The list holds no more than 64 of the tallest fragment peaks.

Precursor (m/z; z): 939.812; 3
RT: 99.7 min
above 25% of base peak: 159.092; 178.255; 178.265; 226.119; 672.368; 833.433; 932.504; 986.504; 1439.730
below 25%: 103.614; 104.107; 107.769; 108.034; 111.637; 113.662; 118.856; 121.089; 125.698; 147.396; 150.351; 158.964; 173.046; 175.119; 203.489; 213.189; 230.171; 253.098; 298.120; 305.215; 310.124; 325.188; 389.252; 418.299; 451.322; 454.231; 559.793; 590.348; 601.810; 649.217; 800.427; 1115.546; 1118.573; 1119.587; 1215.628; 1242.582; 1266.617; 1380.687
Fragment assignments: 175.12 y1, 389.25 y3, 672.37 y6, 800.43 y7, 986.50 y8, 1115.55 y9, 1439.73 y12, 418.30 b1, 590.35 b3, 833.43 b5, 932.50 b6, 1118.57 b7, 226.12 internal PQ, 325.19 internal PQV, 454.23 internal PQVE, 159.09 immonium W, 305.22 cleaved tag
ID: [TMTpro]-LGDQDVWM[Oxidation]LPQVEWQPGETLR
Chance of being right: 0.99
Modified residues: a TMTpro tag on the N-terminus and oxidation on M8
Calculated mass: 2816.4128 Da
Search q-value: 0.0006
Protein match: Large ribosomal subunit protein mL46 (Mrpl46, Q9EQI8)

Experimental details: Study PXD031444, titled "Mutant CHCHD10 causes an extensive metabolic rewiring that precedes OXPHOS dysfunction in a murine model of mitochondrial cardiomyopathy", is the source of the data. The sample comes from Mus musculus. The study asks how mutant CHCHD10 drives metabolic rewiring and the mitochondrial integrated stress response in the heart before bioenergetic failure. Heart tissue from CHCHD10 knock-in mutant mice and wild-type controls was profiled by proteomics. Recorded for this sample: material: heart. Peptides were produced with trypsin as the protease. Instrument: Orbitrap Fusion Lumos; fragmentation: HCD.